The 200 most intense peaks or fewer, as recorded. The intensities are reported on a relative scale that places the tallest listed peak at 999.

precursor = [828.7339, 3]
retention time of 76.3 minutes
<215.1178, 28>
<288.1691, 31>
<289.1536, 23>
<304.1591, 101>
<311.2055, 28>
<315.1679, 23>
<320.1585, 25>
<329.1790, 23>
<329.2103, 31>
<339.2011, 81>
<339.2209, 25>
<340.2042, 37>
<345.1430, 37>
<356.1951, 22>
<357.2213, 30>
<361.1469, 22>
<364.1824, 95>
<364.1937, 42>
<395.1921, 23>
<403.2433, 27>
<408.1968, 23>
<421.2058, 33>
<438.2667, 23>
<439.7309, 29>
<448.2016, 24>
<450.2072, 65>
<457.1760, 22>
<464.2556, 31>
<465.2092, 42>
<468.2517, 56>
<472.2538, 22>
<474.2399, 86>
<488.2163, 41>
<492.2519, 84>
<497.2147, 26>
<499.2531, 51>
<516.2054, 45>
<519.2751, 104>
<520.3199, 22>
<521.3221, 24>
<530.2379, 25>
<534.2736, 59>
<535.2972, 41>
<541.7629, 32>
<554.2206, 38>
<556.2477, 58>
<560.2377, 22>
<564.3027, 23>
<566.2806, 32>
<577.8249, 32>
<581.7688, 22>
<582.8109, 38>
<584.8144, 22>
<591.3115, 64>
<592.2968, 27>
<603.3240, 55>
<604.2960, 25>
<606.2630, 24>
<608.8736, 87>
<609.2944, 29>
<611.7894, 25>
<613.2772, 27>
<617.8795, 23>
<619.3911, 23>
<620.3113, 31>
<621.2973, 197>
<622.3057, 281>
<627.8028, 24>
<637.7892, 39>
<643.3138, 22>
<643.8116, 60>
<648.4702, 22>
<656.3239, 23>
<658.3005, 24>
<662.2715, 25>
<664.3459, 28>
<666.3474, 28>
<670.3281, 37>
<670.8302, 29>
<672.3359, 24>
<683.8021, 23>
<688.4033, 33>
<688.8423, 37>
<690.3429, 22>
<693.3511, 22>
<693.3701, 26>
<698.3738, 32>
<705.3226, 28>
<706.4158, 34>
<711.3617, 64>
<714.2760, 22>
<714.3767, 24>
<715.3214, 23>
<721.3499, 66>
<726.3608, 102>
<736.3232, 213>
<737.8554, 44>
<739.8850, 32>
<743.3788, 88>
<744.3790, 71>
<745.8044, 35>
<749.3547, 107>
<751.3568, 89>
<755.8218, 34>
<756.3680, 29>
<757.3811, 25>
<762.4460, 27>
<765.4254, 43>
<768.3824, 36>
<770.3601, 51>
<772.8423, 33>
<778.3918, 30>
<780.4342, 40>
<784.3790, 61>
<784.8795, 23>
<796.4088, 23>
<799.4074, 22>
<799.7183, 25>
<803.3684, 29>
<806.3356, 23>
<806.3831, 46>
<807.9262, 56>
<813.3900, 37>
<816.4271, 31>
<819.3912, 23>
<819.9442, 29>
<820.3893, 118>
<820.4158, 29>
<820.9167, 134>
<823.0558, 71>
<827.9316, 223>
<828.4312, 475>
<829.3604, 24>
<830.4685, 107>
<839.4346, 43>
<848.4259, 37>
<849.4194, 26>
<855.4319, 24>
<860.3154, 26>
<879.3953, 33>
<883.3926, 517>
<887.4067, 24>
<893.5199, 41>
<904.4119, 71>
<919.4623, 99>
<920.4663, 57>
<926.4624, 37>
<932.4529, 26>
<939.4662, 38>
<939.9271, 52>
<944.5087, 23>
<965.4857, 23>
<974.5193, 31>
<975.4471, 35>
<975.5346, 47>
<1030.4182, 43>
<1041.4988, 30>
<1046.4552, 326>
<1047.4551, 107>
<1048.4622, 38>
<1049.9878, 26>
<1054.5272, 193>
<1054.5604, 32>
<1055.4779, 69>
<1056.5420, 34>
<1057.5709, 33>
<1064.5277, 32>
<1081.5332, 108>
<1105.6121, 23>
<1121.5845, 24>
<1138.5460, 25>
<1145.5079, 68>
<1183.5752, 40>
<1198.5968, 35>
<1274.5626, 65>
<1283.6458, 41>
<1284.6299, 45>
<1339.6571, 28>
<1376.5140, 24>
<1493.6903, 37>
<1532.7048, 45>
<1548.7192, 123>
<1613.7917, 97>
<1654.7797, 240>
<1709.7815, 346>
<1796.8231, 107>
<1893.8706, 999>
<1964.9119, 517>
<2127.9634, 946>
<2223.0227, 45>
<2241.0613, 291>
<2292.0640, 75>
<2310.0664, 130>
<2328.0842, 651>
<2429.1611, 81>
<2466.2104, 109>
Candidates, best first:
1. GVSLYAPSHGLQEVYFDSNSWK (confidence 99%)
Monoisotopic mass: 2483.1757 Da; Precursor error: +1.7 ppm; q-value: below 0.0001; Neutral mass: 2483.180 Da
Interpreted peaks: b4-18 at 339.2011 | b4-18 isotope at 340.2042 | internal SLY at 364.1824 | internal PSHGL at 492.2519 | y4 at 534.2736 | b6 at 591.3115 | internal PSHGLQ at 620.3113 | y5 at 621.2973 | y10(2+) at 637.7892 | b13(2+) at 670.3281 | b13(2+) isotope at 670.8302 | b14-17(2+) at 711.3617 | y6 at 736.3232 | y12-18(2+) at 749.3547 | b8-18 at 757.3811 | prec-17(3+) at 823.0558 | y7 at 883.3926 | b17(2+) at 932.4529 | y8 at 1046.4552 | y8 isotope at 1047.4551 | y8 2nd isotope at 1048.4622 | y18-18(2+) at 1055.4779 | y9 at 1145.5079 | y10 at 1274.5626 | b13 at 1339.6571 | y14 at 1709.7815 | y15 at 1796.8231 | y16 at 1893.8706 | y17 at 1964.9119 | y18 at 2127.9634 | y19-18 at 2223.0227 | y19 at 2241.0613 | y20-18 at 2310.0664 | y20 at 2328.0842

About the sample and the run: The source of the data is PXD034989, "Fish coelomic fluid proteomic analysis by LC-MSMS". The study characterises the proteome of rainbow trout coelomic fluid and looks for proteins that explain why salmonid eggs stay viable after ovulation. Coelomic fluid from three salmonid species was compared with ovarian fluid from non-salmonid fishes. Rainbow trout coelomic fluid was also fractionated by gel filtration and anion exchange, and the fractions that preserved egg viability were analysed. Digestion protease: trypsin. What were the spectra measured on? timsTOF Pro.